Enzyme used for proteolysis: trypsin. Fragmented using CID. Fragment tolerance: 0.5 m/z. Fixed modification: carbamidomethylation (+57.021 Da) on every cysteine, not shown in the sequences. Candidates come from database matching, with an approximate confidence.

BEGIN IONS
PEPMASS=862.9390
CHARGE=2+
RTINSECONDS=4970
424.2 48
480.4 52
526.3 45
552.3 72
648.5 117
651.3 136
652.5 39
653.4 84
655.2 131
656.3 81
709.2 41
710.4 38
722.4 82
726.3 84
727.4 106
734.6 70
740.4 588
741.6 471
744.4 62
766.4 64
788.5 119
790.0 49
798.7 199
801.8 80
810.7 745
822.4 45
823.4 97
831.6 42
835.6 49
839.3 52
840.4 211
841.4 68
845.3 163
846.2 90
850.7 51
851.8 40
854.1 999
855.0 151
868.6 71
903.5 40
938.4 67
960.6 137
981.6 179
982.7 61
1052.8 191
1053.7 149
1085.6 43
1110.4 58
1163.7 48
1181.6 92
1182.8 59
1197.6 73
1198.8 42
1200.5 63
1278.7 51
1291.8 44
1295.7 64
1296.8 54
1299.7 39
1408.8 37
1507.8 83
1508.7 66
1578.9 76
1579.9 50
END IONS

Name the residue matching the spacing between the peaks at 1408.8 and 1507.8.
That is a gap of 99.0, so it matches valine (V) (residue mass 99.1).

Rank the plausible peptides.
ENWNEALKPYYVAK, 99%

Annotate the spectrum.
* 480.4 = y4
* 526.3 = b4-H2O
* 648.5 = y11 2+
* 655.2 = b5-H2O
* 722.4 = y6-H2O
* 726.3 = b6-H2O
* 727.4 = b6-NH3
* 740.4 = y6
* 744.4 = b6
* 798.7 = y13 2+
* 839.3 = b7-H2O
* 840.4 = b7-NH3
* 841.4 = b7-NH3 isotope
* 854.1 = parent-H2O 2+
* 868.6 = y7
* 981.6 = y8
* 982.7 = y8 isotope
* 1052.8 = y9
* 1053.7 = y9 isotope
* 1163.7 = y10-H2O
* 1181.6 = y10
* 1182.8 = y10 isotope
* 1278.7 = y11-NH3
* 1295.7 = y11
* 1296.8 = y11 isotope
* 1408.8 = b11
* 1507.8 = b12
* 1508.7 = b12 isotope

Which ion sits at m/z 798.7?
Peak m/z 798.7 -> y13 2+: the last 13 residues (NWNEALKPYYVAK), charge 2+.

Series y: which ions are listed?
y4, y6, y7, y8, y9, y10, y11 and y13.

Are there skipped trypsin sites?
Missed sites: 0.

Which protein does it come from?
Uncharacterized sugar epimerase YhfK (yhfK, O07609), residues 120 to 133.